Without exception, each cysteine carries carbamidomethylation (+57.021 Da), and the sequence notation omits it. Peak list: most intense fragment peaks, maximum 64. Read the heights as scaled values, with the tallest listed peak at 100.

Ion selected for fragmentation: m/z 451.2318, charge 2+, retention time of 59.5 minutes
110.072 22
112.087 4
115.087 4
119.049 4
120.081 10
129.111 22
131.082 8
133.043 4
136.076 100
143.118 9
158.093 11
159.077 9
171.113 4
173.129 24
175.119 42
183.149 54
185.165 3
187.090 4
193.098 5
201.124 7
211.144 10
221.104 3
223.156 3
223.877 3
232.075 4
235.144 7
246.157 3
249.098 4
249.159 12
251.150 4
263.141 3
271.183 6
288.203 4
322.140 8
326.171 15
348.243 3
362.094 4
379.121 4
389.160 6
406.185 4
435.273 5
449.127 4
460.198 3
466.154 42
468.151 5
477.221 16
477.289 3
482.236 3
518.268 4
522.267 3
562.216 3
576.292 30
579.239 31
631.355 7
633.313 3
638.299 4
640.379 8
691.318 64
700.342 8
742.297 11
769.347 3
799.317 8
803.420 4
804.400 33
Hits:
* PLDVACAR - very strong
Formula: C37H64N12O12S; Monoisotopic mass: 900.4487 Da; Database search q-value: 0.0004; Source protein: Plectin (PLEC, Q15149); Protein's organism: Homo sapiens; Precursor neutral mass: 900.449 Da; Specificity: one end was not made by the enzyme; Residues the ladder does not order: none
Peaks accounted for: y1 (175.119), y2 (246.157), y3 (406.185), y4 (477.221), y5 (576.292), y6 (691.318), y7 (804.400), b2 (211.144), b3 (326.171), y1-NH3 (158.093), y3-NH3 (389.160), y4-NH3 (460.198), b6-H2O (638.299), a2 (183.149), R-NH3 immonium (112.087), C(cam) immonium (133.043)

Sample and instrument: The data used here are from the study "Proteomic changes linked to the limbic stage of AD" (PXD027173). Sample: Homo sapiens. Conditions of this sample: material: brain tissue, entorhinal cortex; clinical group: Alzheimer's disease (Braak stage III-IV); extract: NAS-d3 chemical acetylation, unenriched peptides (global proteome and acetylome). The peptides come from proteins digested with trypsin. Mass spectrometer Q Exactive HF, fragmentation HCD.